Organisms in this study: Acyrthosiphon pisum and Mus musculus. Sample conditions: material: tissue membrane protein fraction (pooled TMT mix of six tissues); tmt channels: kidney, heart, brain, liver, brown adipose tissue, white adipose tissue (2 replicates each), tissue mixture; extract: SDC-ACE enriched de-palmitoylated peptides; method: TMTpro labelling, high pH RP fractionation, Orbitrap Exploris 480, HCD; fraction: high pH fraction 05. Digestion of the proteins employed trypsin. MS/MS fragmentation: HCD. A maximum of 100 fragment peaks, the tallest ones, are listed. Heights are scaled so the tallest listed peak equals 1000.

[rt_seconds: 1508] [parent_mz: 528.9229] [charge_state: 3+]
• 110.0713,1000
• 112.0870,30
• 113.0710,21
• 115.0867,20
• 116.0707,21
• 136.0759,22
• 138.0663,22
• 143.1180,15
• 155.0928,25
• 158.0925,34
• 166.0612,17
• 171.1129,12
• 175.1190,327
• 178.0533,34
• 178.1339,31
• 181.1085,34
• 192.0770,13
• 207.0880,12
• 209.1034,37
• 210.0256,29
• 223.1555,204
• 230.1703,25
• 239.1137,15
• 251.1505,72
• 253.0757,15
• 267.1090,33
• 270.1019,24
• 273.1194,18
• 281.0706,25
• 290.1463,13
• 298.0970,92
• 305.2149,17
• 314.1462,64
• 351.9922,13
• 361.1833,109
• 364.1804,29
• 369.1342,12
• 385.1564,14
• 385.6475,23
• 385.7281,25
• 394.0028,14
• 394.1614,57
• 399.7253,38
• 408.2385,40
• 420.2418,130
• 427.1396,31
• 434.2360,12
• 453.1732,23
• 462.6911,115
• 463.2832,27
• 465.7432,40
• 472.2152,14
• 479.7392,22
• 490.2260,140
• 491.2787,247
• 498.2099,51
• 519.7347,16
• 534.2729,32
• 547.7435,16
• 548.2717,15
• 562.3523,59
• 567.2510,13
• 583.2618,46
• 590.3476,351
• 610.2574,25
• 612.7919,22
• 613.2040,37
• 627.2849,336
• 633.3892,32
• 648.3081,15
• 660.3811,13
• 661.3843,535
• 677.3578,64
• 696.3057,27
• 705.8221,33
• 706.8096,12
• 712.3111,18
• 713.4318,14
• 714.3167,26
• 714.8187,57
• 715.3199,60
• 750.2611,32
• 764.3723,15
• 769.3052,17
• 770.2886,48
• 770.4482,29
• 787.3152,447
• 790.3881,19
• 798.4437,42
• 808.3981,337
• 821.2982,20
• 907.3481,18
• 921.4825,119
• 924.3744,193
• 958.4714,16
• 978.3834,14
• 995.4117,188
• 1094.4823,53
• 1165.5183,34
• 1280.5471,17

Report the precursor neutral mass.
Take the m/z, subtract 1.00728, multiply what remains by 3, and you get 1583.747 Da.

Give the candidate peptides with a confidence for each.
(tmtpro)-DAVAHC(cam)HEADR
How sure: high
Competing matches: n/a

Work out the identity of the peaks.
110.07 is imm(H), 112.09 is imm(R-17), 143.12 is internal AV-28, 158.09 is y1-17, 171.11 is internal AV, 175.12 is y1, 181.11 is internal AH-28, 209.10 is internal AH, 239.11 is internal HE-28, 267.11 is internal HE, 270.10 is internal HC(cam)-28, 273.12 is y2-17, 290.15 is y2, 298.10 is internal HC(cam), 305.21 is cleaved tag, 314.15 is y5^2+, 361.18 is y3, 369.13 is internal AHC(cam), 385.16 is y6-18^2+, 385.65 is y6-17^2+, 394.16 is y6^2+, 399.73 is b5^2+, 420.24 is b1, 427.14 is internal C(cam)HE, 453.17 is internal HEAD, 462.69 is y7^2+, 463.28 is a2, 472.22 is y4-18, 479.74 is b6^2+, 490.23 is y4, 491.28 is b2, 498.21 is y8^2+, 547.74 is y9^2+, 548.27 is b7^2+, 562.35 is a3, 583.26 is y10^2+, 590.35 is b3, 610.26 is y5-17, 612.79 is b8^2+, 627.28 is y5, 633.39 is a4, 648.31 is b9^2+, 661.38 is b4, 705.82 is b10^2+, 769.31 is y6-18, 770.29 is y6-17, 770.45 is a5, 787.32 is y6, 798.44 is b5, 907.35 is y7-17, 924.37 is y7, 958.47 is b6, 978.38 is y8-17, 995.41 is y8, 1094.48 is y9, 1165.52 is y10

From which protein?
E3 SUMO-protein ligase RanBP2 (Ranbp2, Q9ERU9, Mus musculus), residues 183 to 193.

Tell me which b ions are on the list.
b1, b2, b3, b4, b5, b6, b7, b8, b9 and b10.

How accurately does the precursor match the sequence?
A theoretical m/z of 528.9218 puts the error at +2.1 ppm.